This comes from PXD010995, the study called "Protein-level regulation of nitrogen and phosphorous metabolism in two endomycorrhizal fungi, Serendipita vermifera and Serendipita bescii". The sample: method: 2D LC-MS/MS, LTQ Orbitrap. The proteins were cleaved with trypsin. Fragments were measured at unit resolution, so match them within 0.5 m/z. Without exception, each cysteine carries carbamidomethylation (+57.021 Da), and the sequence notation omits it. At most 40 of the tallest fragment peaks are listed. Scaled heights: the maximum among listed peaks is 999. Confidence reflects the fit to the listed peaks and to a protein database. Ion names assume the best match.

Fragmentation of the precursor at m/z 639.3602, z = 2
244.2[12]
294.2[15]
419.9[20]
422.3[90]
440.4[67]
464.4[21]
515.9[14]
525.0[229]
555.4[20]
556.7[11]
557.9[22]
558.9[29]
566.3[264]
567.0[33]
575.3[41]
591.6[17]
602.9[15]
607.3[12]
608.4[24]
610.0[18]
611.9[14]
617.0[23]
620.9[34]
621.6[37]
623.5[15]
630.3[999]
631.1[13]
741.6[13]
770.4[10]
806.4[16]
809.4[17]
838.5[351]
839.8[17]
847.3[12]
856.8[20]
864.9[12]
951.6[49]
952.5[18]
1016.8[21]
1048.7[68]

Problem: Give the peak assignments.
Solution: y2 244.2 | y5 555.4 | y8 838.5 | y8 2+ 419.9 | y9 951.6 | y10 1048.7 | y10 2+ 525.0 | y11 2+ 575.3 | b5 440.4 | b5-H2O 422.3 | y11-H2O 2+ or a7 566.3 | prec-H2O 2+ 630.3 | y9 iso1 952.5

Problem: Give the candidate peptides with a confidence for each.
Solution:
1. AGTPLPGETPLPK	very high, 99%

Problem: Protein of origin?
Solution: Uncharacterized protein (M408DRAFT_329100, A0A0C3BCF0), residues 99 to 111.

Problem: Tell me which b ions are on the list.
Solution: b5.